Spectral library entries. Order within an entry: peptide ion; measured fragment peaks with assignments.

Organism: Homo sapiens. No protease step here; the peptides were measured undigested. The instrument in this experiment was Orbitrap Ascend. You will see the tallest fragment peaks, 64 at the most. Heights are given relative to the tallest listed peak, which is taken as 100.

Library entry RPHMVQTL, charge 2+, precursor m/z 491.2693
110.0715	6	imm. H
129.1024	11	?
132.1021	9	y1
133.0863	5	?
135.0358	3	?
136.0758	40	?
141.1026	5	?
182.0816	6	?
212.1037	4	?
215.1395	9	y2-H2O
226.1556	5	?
233.1300	7	?
233.1497	16	y2
235.1199	6	?
254.1608	25	b2
279.1372	4	?
297.1716	7	?
311.1697	9	b5++
312.1607	7	?
319.6827	4	?
329.1821	5	internal VQT
343.1988	7	y3-H2O
344.1606	6	?
386.7153	7	?
391.2201	10	b3
421.1851	4	?
425.7792	4	?
450.2346	6	?
473.2595	5	?
474.2623	21	?
477.7856	4	?
494.2655	5	a4
517.2779	6	?
522.2625	17	b4
529.2628	4	?
540.2776	3	?
588.3819	6	?
593.3354	10	a5
621.3308	47	b5
623.3167	8	?
635.3632	6	?
636.2993	3	?
671.3845	7	?
687.3144	9	?
703.3403	29	?
721.3920	16	a6
728.3808	5	y6
749.3879	81	b6
751.4504	5	?
754.4107	17	?
786.3853	26	?
810.4091	6	?
813.4635	5	?
818.4114	29	?
832.4276	36	b7-H2O
850.3793	32	?
850.4391	10	b7
852.4967	12	?
868.4531	10	?
871.4683	4	?
881.4465	4	?
917.4734	34	?
963.5342	20	?
981.5418	100	?
Estimated confidence: 99%

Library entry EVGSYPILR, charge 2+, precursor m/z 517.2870
120.0807	8	?
129.1023	18	?
131.0706	5	?
132.1023	6	?
133.0859	32	?
136.0757	21	imm. Y
143.1185	4	?
147.0653	3	?
173.1286	4	?
175.0971	3	?
175.1190	12	y1
177.1119	7	?
183.1130	29	?
183.1495	3	?
199.0721	4	?
201.1235	49	a2
207.1233	5	?
211.1077	10	b2-H2O
221.0848	5	?
229.1190	5	b2
235.1183	4	?
242.1867	3	?
243.1345	9	?
249.6739	10	y4++
277.1198	4	?
288.2030	4	y2
303.1782	3	?
327.1660	4	?
337.1513	18	?
355.1607	19	b4-H2O
376.2511	6	?
401.2872	5	y3
434.2173	7	?
443.2620	4	?
452.2713	4	?
462.2351	3	?
472.2191	8	?
481.3138	4	y4-NH3
498.3402	98	y4
499.2828	3	?
500.2156	5	?
509.3033	3	?
530.3040	6	?
547.3027	24	?
630.3820	5	?
646.3940	10	?
659.3409	8	?
661.4028	39	y5
717.4096	29	?
719.4031	4	?
741.4299	3	?
748.4359	9	y6
757.3380	6	?
772.4199	4	?
774.4884	8	?
787.4452	4	y7-H2O
793.4473	10	?
805.4566	100	y7
816.4788	4	?
820.4275	3	?
901.4515	4	?
906.5323	8	?
999.5490	7	?
1032.6239	7	?
Estimated confidence: 99%

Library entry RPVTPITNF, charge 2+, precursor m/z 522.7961
120.0809	33	imm. F
129.1024	9	?
132.1022	5	?
136.0620	6	?
136.0759	9	?
150.0587	5	?
165.0553	3	?
166.0867	12	y1
173.1290	5	?
183.1135	4	?
183.1496	3	?
200.1396	33	?
201.1237	10	?
216.0981	9	?
219.1344	9	?
228.1344	6	?
246.0769	6	?
263.1027	6	y2-NH3
267.1639	8	b5-H2O++
280.1301	8	y2
282.0524	3	?
294.1820	3	?
299.1721	4	?
318.1454	5	?
364.1516	5	y3-NH3
374.2301	5	b7-H2O++
383.2356	6	b7++
431.7435	4	b8-NH3++
436.2668	6	b4-H2O
454.2781	27	b4
456.7673	4	?
466.2693	3	?
472.2568	5	?
513.7952	5	precursor-H2O++
550.2753	3	?
565.0905	6	?
590.2623	3	?
598.3683	6	?
636.4216	17	a6
663.3634	3	?
664.3552	4	?
664.4166	49	b6
721.4394	7	?
737.4695	6	a7
745.4556	12	?
747.4534	18	b7-H2O
765.4620	37	b7
776.4467	4	?
777.4485	8	?
778.4490	13	?
798.4865	4	?
816.4954	59	?
818.4891	5	?
825.4962	12	?
862.4815	3	b8-NH3
875.5147	3	?
877.5166	5	?
879.5086	18	b8
880.4945	37	?
1009.5687	7	?
1016.6348	5	?
1025.5806	100	?
1043.6241	79	?
1101.5490	5	?
Estimated confidence: 99%

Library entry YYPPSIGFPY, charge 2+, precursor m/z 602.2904
120.0808	7	imm. F
133.0861	1	?
136.0758	20	imm. Y
165.0549	1	?
173.1288	4	internal SI-CO
182.0815	3	y1
201.1235	1	internal SI
212.1393	2	?
233.1287	1	?
233.1501	1	?
264.1344	2	internal PPS-H2O
279.1343	100	y2
282.1452	7	internal PPS
299.1394	27	a2
299.1726	2	?
327.1342	4	b2
348.6895	2	?
349.2228	1	?
367.2346	4	?
377.2186	7	?
395.2294	11	internal PPSI
426.2021	2	y3
434.2416	1	?
452.2507	5	internal PPSIG
469.2776	2	?
474.2717	2	?
484.2555	2	?
502.2675	2	internal PSIGF
543.2578	1	?
553.3182	1	?
571.3247	16	?
581.3080	7	?
599.3198	40	internal PPSIGF
615.3133	1	?
693.3609	1	a6
696.3734	2	?
721.3558	2	b6
724.3500	1	?
734.3895	4	?
741.3613	1	?
744.3725	2	?
762.3815	6	y7-H2O
778.3762	6	b7
780.3944	2	y7
810.3799	1	?
877.4464	37	y8
887.3936	6	?
897.4525	14	a8
907.4375	6	b8-H2O
925.4470	16	b8
940.4629	2	?
1002.4221	5	?
Estimated confidence: 99%